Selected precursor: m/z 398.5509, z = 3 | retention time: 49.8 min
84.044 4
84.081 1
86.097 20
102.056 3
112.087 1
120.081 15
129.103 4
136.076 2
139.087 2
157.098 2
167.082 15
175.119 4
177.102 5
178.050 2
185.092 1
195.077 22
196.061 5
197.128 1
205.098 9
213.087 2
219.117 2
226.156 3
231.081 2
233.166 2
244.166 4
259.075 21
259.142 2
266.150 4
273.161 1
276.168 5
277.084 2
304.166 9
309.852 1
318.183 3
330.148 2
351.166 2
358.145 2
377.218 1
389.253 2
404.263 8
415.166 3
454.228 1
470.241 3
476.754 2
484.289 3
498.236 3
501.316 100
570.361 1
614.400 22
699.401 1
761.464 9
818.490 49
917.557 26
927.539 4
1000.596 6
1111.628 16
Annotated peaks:
175.12  y1
276.17  y2
404.26  y3
501.32  y4
614.40  y5
761.46  y6
818.49  y7
917.56  y8
277.08  b2
259.14  y2-NH3
484.29  y4-NH3
1000.60  y9-CH4SO
213.09  b2-CH4SO
259.08  b2-H2O
358.15  b3-H2O
415.17  b4-H2O
102.06  a1
377.22  prec-CH4SO 3+
129.10  internal VG-CO
157.10  internal VG
177.10  internal GF-CO
205.10  internal GF
226.16  internal PK
304.17  internal VGF
318.18  internal GFL
84.04  immonium E-H2O
84.08  immonium K-NH3
86.10  immonium L/I
112.09  immonium R-NH3
120.08  immonium F
Best hit: EM(ox)VGFLPKTR
Confidence in the match: very strong
Modifications: oxidation on M2
Matched intensity: 77%
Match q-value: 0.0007

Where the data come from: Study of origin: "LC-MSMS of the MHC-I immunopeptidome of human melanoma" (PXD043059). In terms of species, the sample is from Homo sapiens. Sample conditions: extract: MHC class I immunoprecipitated peptides. Protease treatment was omitted before the peptides were measured. These spectra were measured on orbitrap.